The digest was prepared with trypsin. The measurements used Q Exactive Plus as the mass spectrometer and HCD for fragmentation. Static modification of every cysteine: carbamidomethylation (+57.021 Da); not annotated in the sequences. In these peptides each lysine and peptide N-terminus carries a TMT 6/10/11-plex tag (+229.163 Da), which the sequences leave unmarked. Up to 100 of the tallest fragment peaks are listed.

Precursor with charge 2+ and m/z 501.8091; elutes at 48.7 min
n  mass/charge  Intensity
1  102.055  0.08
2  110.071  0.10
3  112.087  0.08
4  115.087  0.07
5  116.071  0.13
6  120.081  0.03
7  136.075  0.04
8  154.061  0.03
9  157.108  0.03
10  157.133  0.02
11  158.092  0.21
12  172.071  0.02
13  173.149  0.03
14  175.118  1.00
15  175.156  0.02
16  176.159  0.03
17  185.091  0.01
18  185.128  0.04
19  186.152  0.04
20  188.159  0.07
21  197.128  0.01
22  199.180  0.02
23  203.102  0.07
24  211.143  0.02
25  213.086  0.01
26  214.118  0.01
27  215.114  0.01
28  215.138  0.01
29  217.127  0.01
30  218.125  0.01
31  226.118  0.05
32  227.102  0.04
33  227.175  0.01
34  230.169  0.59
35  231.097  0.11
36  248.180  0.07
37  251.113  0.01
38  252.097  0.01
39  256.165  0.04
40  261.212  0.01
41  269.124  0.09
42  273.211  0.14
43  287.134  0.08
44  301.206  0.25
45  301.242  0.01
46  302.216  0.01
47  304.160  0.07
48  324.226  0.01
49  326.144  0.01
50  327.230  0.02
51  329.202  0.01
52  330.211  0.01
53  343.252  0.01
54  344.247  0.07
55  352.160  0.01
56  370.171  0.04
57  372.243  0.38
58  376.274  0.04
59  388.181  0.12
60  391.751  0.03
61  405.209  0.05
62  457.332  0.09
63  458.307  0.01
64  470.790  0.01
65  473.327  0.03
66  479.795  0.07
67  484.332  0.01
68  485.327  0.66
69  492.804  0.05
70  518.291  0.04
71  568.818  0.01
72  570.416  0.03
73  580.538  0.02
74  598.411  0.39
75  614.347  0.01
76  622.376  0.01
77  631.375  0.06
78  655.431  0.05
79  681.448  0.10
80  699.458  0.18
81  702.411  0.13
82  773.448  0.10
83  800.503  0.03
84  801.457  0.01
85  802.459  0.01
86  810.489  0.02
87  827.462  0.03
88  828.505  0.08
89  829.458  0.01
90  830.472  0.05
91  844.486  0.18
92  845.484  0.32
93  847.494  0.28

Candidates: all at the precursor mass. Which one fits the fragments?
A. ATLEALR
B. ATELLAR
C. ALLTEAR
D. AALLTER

(D)

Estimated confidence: 0.99
Explained peaks: 175.118 = y1, 485.327 = b3, 230.169 = whole tag, 598.411 = b4, 372.243 = b2, 301.206 = b1, 158.092 = y1-NH3, 699.458 = b5, 273.211 = a1, 702.411 = y6, 388.181 = y3-NH3, 231.097 = internal TE, 681.448 = b5-H2O, 457.332 = a3, 102.055 = imm E, 287.134 = y2-NH3, 112.087 = imm R-NH3, 828.505 = b6, 344.247 = a2, 304.160 = y2, 203.102 = internal TE-CO, 631.375 = y5, 492.804 = precursor-H2O^2, 405.209 = y3, 518.291 = y4, 185.128 = internal AL, 157.108 = y1-H2O, 800.503 = a6, 570.416 = a4, 810.489 = b6-H2O, 157.133 = internal AL-CO, 199.180 = internal LL-CO, 215.138 = internal LT, 213.086 = internal TE-H2O, 614.347 = y5-NH3, 227.175 = internal LL, 197.128 = internal LT-H2O